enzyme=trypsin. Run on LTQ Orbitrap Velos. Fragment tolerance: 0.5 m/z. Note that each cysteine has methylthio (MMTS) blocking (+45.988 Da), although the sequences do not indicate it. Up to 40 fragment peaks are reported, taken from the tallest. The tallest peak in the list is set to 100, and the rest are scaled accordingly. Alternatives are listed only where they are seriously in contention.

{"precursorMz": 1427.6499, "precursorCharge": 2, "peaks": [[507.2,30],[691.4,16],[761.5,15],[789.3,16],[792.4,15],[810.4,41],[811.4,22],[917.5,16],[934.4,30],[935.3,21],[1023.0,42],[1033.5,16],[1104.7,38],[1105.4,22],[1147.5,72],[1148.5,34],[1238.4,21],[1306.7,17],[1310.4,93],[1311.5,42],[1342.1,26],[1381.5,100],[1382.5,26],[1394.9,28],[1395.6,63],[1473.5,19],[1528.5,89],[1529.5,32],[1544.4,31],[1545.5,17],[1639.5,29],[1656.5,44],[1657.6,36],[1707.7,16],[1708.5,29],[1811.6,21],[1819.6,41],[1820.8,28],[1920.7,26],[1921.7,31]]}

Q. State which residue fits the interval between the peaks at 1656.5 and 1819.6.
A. The separation is 163.1, consistent with tyrosine (Y) at residue mass 163.1.

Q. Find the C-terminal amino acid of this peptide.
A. The residue is lysine (K).

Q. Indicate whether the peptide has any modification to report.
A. No, none.

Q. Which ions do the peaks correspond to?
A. 507.2: y5 | 934.4: y9 | 1033.5: y10 +V | 1147.5: y11 +N | 1310.4: y12 +Y | 1381.5: y13 +A | 1528.5: y14 +F | 1656.5: y15 +Q | 1819.6: y16 +Y | 1023.0: y18++ +PQ | 1104.7: y19++ +Y | 1306.7: y23++ | 810.4: b7 | 1473.5: b12 | 1544.4: b13 +A | 1707.7: b14 +Y | 1920.7: b16 +NV | 789.3: y8-NH3 | 1639.5: y15-NH3 | 792.4: b7-H2O | 691.4: y7 or y13++ | 811.4: b7 isotope | 935.3: y9 isotope | 1148.5: y11 isotope | 1311.5: y12 isotope | 1382.5: y13 isotope | 1529.5: y14 isotope | 1545.5: b13 isotope | 1657.6: y15 isotope | 1921.7: b16 isotope

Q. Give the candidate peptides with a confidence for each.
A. {"LEFADAYPQYQFAYNVQDAITGDSK": 0.90}

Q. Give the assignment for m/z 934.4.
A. Identity of m/z 934.4: y9 - the last 9 residues (QDAITGDSK), charge 1+.

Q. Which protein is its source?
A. Uncharacterized protein (BEMITA_LOCUS4231, A0A9P0CBQ4), residues 92 to 116.

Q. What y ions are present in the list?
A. y5, y9, y10, y11, y12, y13, y14, y15, y16, y18, y19 and y23.